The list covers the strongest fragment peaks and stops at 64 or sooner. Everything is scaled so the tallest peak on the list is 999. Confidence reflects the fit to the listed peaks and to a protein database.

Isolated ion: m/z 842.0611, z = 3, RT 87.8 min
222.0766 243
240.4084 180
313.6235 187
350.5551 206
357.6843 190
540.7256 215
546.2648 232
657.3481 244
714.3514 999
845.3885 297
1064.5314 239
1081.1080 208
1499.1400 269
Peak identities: 357.6843 (y8++); 546.2648 (y6); 657.3481 (b7); 714.3514 (y8); 845.3885 (y9)
Top hit: INSAASLLSWDQETYMPAGGGEAR
Assignment confidence: 60%
Measured neutral mass: 2523.161 Da

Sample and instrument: This one is from Nitrospira moscoviensis. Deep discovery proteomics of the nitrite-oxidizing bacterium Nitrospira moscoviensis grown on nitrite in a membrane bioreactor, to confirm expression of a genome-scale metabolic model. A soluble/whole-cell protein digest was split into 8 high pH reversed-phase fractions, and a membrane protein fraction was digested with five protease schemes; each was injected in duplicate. Recorded for this sample: run type: fraction series; strain: M-1; genome: NZ_CP011801.1; material: cells; medium: NOB mineral salts medium with nitrite; setting: membrane bioreactor, steady state; extract: soluble protein fraction, high pH reversed-phase fractionated; fraction: high pH fraction 8. The peptides result from digestion with trypsin. MS instrument: Q Exactive.